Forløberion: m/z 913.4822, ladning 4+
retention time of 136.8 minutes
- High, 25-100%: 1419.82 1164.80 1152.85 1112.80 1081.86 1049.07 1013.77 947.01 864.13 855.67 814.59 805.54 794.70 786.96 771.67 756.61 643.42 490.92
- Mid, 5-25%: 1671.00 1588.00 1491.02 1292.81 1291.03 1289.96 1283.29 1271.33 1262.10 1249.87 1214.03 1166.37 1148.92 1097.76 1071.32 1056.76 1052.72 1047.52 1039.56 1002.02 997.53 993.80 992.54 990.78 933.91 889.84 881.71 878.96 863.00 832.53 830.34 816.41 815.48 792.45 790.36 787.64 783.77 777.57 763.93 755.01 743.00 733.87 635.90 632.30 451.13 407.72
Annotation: 407.72 -> b5++, 771.67 -> y19+++, 814.59 -> b5+, 815.48 -> b5+ M+1, 1056.76 -> y17++, 1112.80 -> y18++, 1214.03 -> y20++
Call: [TMTpro]-HAVSDPSILDSLDLNEDEREVLINNINRR, probability 90%
Modifications: a TMTpro tag on the N-terminus
Formula: C148[13C]7H257N45[15N]2O54
Precursor mass error: +0.3 ppm
Backbone bonds with an ion: 5 of 28
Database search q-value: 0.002
Protein: Eukaryotic translation initiation factor 2 subunit 1 (EIF2S1, P05198)
Organism: Homo sapiens
Measured neutral mass: 3649.900 Da

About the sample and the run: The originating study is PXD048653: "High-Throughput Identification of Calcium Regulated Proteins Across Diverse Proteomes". The sample material stems from Homo sapiens. Sample conditions: strain: HEK293T; material: cell lysate, soluble fraction after heating; treatment: thermal gradient 42-62 °C (PISA). The digestion used trypsin. The mass spectrometer used was Orbitrap Eclipse, with CID as the fragmentation method. Expect fragment mass errors of up to 0.5 m/z.